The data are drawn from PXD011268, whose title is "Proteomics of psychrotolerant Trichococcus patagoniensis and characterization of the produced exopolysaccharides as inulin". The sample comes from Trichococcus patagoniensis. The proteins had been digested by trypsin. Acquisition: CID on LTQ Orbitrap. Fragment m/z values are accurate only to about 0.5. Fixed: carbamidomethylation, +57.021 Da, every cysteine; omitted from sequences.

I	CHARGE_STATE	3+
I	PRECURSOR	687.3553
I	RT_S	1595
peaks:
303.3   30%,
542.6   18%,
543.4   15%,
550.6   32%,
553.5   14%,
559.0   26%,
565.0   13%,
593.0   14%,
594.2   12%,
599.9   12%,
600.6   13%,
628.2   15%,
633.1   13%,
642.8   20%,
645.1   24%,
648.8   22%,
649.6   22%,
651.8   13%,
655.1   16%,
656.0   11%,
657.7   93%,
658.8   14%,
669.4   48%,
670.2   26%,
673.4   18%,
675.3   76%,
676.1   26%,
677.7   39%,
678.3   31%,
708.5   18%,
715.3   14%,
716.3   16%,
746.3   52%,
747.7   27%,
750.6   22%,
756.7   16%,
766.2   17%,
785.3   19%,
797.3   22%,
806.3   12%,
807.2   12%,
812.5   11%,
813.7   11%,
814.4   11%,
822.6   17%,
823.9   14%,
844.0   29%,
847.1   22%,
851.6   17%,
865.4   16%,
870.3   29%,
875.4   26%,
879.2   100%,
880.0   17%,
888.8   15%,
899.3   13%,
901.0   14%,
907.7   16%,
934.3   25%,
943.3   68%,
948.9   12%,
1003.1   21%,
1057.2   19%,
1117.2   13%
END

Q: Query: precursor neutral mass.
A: 2059.044 Da, from (m/z − 1.00728) × 3.

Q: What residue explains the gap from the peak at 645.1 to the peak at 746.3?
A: The step is 101.2; threonine (T) has residue mass 101.0 and matches it.

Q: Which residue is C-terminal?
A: Arginine (R).

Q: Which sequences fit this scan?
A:
1. KMAVIATEVNQETDNIGAR [confident]

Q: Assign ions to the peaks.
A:
b16^2 879.2
b12^2 657.7
b9 or b18^2 943.3
y7 746.3
y8 875.4
y10^2 559.0
y6 645.1
b10 1057.2
y12^2 673.4
b13^2 708.5
y16^2 865.4
b17^2 907.7
y17^2 901.0
b7 715.3
y10 1117.2